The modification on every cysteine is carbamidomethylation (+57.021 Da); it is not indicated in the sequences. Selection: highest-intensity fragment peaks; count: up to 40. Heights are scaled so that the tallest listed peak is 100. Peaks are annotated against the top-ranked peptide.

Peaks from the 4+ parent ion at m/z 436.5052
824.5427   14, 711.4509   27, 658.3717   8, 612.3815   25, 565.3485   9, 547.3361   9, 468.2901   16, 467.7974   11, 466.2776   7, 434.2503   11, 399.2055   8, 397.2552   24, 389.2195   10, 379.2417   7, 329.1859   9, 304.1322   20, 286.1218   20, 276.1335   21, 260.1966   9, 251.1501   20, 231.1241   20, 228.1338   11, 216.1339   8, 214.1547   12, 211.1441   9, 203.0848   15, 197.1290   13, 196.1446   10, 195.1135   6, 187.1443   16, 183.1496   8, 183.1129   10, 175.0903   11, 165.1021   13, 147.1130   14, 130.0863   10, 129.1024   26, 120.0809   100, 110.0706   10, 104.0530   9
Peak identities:
147.1130  y1+ +K
260.1966  y2+ +L
397.2552  y3+ +H
612.3815  y5+ +SK
711.4509  y6+ +V
824.5427  y7+ +I
203.0848  b2+ +MA
304.1322  b3+ +T
129.1024  y1-H2O+
130.0863  y1-NH3+
379.2417  y3-H2O+
467.7974  y8-H2O++
468.2901  y8-NH3++
286.1218  b3-H2O+
399.2055  b4-H2O+
175.0903  a2+
216.1339  int SK
228.1338  int LN
251.1501  int HL
276.1335  int FQ
389.2195  int LFQ
466.2776  int SKHL
104.0530  Imm-M
110.0706  Imm-H
120.0809  Imm-F
Peptide call: MATLNLFQIVSKHLK [0.99]
Elemental formula: C80H135N21O20S; Precursor mass error: +0.2 ppm; Cleavages seen: 8 of 14; Observed mass: 1741.992 Da; Residues the ladder does not order: M1-A2, L4-Q8, S11-K12

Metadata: The sample: run type: standard. The data were collected using HCD fragmentation. Sample: chemically synthesised peptides.